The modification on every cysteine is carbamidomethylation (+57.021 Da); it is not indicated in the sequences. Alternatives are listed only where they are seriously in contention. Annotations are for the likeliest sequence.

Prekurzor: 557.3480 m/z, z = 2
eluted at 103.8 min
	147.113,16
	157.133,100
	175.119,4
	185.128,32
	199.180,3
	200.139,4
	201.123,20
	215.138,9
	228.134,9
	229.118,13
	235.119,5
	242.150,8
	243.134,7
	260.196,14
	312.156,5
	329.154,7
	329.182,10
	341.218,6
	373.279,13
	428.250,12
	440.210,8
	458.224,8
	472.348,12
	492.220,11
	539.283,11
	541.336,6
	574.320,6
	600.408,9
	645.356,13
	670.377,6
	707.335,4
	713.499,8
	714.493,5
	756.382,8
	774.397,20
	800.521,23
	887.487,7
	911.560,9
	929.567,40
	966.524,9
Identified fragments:
147.113 → y1
157.133 → a2
185.128 → b2
200.139 → internal QV-CO
201.123 → internal SL
215.138 → internal IE-CO
228.134 → internal QV
242.150 → internal LQ
243.134 → internal IE
260.196 → y2
329.182 → internal SLQ
341.218 → internal LQV
373.279 → y3
428.250 → internal SLQV
458.224 → internal ESLQ
472.348 → y4
600.408 → y5
800.521 → y7
911.560 → y8-H2O
929.567 → y8
Candidate peptides:
  AIESLQVIIK [0.99]
Modified residues: none
Calculated mass: 1112.6805 Da
Intensity explained: 70%
Protein match: Adventurous gliding motility protein U (B9G79_11430, A0A1Z3N9J3)
Protein positions: 60-69
Residues the ladder does not order: A1-I2, S4-L5
Likely also present: DLIEAGADAIK, 2+, precursor 558.30. Ions: b2 229.118, y6 574.320, y7 645.356, y8 774.397, y9 887.487

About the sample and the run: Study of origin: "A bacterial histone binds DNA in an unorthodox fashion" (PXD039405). Digestion of the proteins employed trypsin. Fragmentation: HCD.